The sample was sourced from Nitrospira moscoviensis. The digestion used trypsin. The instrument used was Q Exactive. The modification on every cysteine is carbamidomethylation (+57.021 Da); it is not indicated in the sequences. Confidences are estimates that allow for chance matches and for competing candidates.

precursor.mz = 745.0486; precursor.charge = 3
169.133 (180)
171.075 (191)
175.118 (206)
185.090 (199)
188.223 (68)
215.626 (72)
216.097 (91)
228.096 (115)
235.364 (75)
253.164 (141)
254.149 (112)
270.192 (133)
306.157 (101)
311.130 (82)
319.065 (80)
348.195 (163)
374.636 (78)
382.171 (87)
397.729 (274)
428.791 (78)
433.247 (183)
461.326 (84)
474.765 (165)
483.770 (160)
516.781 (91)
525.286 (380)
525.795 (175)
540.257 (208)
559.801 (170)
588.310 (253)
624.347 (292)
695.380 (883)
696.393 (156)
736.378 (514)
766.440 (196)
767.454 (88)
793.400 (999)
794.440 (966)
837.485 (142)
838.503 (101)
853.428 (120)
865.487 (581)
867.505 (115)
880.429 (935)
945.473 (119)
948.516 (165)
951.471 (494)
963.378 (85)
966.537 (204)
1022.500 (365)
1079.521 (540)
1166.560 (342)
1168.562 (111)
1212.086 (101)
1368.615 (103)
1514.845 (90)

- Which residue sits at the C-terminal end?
  Arginine, i.e. R.

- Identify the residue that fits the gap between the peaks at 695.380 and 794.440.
  The gap is 99.060, which matches valine (V), residue mass 99.068.

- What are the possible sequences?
  LRPAADAVATTSGAASGPVSFMR - almost certain

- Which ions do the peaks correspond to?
  y7 (793.400); b8 (794.440); y8 (880.429); b7 (695.380); b9 (865.487); y11 (1079.521); y6 (736.378); y9 (951.471); b11-H2O^2 (525.286); y10 (1022.500); y12 (1166.560); b6 (624.347); b8^2 (397.729); y4 (540.257); y1 (175.118); b10 (966.537); b9^2 (433.247); b10-H2O (948.516); b10-H2O^2 (474.765); b7^2 (348.195); b10^2 (483.770); b2-NH3 (253.164); b2 (270.192); int GPV (254.149); y2 (306.157); int SGA (216.097)

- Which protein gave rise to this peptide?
  Vitamin B12-dependent ribonucleotide reductase (nrdZ, A0A0K2GB93), residues 130 to 152.

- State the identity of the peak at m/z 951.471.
  The signal at m/z 951.471 is annotated y9: the last 9 residues (ASGPVSFMR), charge 1+.